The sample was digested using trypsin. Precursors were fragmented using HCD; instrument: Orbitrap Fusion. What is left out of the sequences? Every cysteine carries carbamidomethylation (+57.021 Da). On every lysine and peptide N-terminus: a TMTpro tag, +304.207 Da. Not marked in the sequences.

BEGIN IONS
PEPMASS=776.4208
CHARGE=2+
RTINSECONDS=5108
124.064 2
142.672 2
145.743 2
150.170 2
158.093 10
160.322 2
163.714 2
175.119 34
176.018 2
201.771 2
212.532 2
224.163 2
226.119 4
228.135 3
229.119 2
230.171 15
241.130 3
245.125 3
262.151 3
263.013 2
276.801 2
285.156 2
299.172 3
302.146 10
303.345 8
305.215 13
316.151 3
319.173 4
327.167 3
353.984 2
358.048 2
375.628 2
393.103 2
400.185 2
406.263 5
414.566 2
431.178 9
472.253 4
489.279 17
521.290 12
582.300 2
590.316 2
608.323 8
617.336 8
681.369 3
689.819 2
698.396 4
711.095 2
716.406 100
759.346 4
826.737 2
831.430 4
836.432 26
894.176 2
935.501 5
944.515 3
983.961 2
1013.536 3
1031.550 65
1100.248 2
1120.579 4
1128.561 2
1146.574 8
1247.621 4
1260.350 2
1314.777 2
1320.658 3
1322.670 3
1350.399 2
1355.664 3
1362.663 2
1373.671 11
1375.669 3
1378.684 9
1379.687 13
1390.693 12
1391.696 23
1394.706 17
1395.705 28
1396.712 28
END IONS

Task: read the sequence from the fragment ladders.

The neutral mass of the precursor (m/z 776.4208, 2+) is 1550.827 Da.

We read the y series from the C-terminus, starting from water plus a proton (19.018):
y1 175.119: +156.101 = R
y2 262.151: +87.032 = S
y3 319.173: +57.022 = G
y5 489.279: +170.106 = possibly A + V, or G + L/I
y6 617.336: +128.057 = Q
y7 716.406: +99.070 = V
y8 831.430: +115.024 = D
y9 944.515: +113.085 = L/I
y10 1031.550: +87.035 = S
y11 1146.574: +115.024 = D
Subtract the last y ion from the whole peptide (MH+): 405.26 = T with the terminal +304.21

b ions in order from the N-terminus, measured from a proton (1.007):
b1 406.263: +405.256 = T with the terminal +304.21
b2 521.290: +115.027 = D
b3 608.323: +87.033 = S
b5 836.432: +228.109 = possibly D + L/I, or E + V, or M + P
b6 935.501: +99.069 = V
b8 1120.579: +185.078 = possibly A + N, or G + Q

Between the cleavages of b 1120.579 and y 489.279, by the precursor mass: 57.02 = G
Between the cleavages of b 1120.579 and y 319.173, by the precursor mass: 113.09 = L/I

Peptide matched to the spectrum: TDSLDVQGLGSR, computed mass 1550.822 Da. The mass differences alone cannot distinguish L from I.

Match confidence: 99%
Marked peaks:
y7: 716.41
y10: 1031.55
y1: 175.12
b5: 836.43
y5: 489.28
intact tag: 305.22
b2: 521.29
y3-NH3: 302.15
y1-NH3: 158.09
int(DSLD): 431.18
b3: 608.32
y11: 1146.57
y6: 617.34
b1: 406.26
b6: 935.50
b8: 1120.58
y8: 831.43
y7-H2O: 698.40
y3: 319.17
y5-NH3: 472.25
int(VQ): 228.14
int(DSL): 316.15
y9: 944.52
y10-H2O: 1013.54
y2: 262.15
y2-NH3: 245.13
int(QGL): 299.17
int(LD): 229.12
b3-H2O: 590.32
y11-H2O: 1128.56
int(VQG): 285.16
int(DVQG): 400.19